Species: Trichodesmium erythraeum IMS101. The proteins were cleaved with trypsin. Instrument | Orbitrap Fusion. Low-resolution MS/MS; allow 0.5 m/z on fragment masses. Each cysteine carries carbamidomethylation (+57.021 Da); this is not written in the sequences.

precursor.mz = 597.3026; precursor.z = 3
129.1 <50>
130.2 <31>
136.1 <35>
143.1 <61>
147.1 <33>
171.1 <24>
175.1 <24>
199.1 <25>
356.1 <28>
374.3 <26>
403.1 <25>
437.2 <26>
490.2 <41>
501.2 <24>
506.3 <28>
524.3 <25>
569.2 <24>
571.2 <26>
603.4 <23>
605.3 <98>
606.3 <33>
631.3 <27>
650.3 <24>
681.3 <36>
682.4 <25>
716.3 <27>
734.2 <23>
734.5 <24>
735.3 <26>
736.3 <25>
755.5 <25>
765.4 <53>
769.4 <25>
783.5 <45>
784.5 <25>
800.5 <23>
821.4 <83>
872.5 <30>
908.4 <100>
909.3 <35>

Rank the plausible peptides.
- KIPLETTVSSEDSNNR, very strong, 99%

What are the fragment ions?
y1 (175.1), y3 (403.1), y4 (490.2), y5 (605.3), y5 isotope (606.3), y6-H2O (716.3), a7 (755.5), b7 (783.5), b7 isotope (784.5), y7 (821.4), y8 (908.4), y8 isotope (909.3)